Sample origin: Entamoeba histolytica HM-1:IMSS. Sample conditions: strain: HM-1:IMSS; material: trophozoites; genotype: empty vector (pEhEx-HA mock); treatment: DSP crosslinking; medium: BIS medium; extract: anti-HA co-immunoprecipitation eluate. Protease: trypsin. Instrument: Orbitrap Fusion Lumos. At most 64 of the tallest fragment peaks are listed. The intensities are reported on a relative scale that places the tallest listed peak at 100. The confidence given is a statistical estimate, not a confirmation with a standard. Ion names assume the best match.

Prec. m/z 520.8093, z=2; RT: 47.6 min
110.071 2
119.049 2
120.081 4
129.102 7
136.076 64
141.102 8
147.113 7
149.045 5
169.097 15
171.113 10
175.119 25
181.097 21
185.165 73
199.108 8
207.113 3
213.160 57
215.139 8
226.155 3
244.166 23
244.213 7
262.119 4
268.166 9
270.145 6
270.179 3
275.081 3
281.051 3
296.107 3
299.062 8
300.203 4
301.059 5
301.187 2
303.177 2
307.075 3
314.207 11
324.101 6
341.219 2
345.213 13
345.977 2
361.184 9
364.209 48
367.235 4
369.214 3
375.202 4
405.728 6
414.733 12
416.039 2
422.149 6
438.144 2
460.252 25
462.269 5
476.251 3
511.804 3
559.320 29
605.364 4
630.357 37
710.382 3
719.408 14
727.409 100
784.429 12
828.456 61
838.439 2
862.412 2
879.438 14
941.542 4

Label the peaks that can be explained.
mz,ion
727.409,y7
185.165,a2
828.456,y8
213.160,b2
364.209,y7++
630.357,y6
559.320,y5
460.252,y4
175.119,y1
181.097,internal TP-H2O
169.097,internal PA
414.733,y8++
314.207,b3
171.113,internal AV
361.184,y3
268.166,internal PAV
215.139,internal IT
199.108,internal TP
141.102,internal PA-CO
405.728,y8-H2O++
270.145,internal TPA
462.269,y9-H2O++
941.542,y9
367.235,internal PAVV
369.214,internal TPAV
270.179,internal AVV
710.382,y7-NH3
511.804,precursor-H2O++
341.219,internal AVVA

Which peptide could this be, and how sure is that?
VITPAVVADR 99%
Likely interfering peptide: YC(cam)NFITPK [z=2] - y1 147.113, y2 244.166, b2 324.101, y3 345.213, b3 438.144, y5 605.364, y6 719.408, y7 879.438